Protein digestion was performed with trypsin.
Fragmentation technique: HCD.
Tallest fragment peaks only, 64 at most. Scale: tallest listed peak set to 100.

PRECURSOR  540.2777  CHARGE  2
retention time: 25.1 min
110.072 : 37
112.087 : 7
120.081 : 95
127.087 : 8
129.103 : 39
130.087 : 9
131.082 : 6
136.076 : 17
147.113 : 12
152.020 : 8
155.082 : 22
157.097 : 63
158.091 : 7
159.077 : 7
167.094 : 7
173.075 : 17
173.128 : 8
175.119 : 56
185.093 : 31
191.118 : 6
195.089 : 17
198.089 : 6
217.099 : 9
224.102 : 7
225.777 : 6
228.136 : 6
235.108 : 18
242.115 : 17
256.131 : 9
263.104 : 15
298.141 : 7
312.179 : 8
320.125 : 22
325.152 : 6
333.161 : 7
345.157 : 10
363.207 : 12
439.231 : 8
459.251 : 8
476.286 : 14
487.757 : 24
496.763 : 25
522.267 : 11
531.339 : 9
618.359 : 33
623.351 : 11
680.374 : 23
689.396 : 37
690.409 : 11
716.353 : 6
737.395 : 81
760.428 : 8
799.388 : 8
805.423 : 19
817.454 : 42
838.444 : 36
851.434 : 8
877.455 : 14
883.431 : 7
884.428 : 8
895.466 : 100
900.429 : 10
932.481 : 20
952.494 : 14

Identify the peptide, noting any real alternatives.
FDGAASTAIAR - 0.99

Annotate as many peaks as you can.
112.087 is R-NH3 immonium | 120.081 is F immonium | 158.091 is y1-NH3 | 175.119 is y1 | 235.108 is a2 | 263.104 is b2 | 320.125 is b3 | 618.359 is y6 | 689.396 is y7 | 760.428 is y8 | 817.454 is y9 | 932.481 is y10

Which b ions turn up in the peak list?
b2 and b3.

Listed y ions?
y1, y6, y7, y8, y9 and y10.

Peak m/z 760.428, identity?
You are looking at y8 at m/z 760.428, which corresponds to the last 8 residues (AASTAIAR), charge 1+.

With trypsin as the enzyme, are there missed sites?
Zero.